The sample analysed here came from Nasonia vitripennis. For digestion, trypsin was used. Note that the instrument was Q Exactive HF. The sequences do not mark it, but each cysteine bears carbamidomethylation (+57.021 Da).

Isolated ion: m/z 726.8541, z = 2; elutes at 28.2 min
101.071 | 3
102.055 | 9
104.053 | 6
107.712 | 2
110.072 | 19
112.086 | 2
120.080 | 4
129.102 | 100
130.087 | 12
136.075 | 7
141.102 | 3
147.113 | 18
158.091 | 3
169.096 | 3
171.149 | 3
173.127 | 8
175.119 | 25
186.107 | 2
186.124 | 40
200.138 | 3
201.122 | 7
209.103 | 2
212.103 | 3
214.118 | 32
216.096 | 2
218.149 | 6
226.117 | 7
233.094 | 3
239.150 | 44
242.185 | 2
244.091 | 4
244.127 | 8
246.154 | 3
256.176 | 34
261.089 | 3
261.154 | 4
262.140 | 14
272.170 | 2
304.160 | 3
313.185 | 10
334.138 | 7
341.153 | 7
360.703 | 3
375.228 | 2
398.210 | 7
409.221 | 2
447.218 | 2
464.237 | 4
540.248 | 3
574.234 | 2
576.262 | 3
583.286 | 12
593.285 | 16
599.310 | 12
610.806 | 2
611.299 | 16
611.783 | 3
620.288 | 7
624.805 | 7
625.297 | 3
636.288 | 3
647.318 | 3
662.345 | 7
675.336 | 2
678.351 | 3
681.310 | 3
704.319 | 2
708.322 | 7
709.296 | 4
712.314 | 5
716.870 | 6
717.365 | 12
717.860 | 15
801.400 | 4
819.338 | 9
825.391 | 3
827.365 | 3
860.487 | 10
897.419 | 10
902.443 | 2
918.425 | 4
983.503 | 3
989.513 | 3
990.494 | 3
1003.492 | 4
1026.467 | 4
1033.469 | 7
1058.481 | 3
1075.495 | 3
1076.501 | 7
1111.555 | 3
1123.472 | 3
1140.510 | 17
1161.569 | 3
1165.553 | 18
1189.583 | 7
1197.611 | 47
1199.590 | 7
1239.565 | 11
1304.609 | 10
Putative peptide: NVVNEAQNWHNK
Probability correct: 99%
PTMs: none; Chemical formula: C62H93N21O20; Theoretical neutral mass: 1451.6906 Da; Error: +2.1 ppm; Bonds covered: 7 of 11; Precursor neutral mass: 1451.694 Da; Residues the ladder does not order: N1-V2, A6-W9
Peaks accounted for: 129.10 [y1-H2O]; 186.12 [a2]; 214.12 [b2]; 110.07 [Imm-H]; 147.11 [y1]; 1140.51 [y9]; 611.30 [y10-H2O 2+]; 717.86 [parent-H2O 2+]; 130.09 [y1-NH3]; 1239.57 [y10]; 897.42 [y7]; 313.19 [b3]; 102.06 [Imm-E]; 244.13 [y2-NH3]; 620.29 [y10 2+]; 398.21 [y3]; 261.15 [y2]; 1026.47 [y8]; 1123.47 [y9-NH3]; 101.07 [Imm-Q]; 681.31 [y5-NH3]; 611.78 [y10-NH3 2+]; 409.22 [b4-H2O]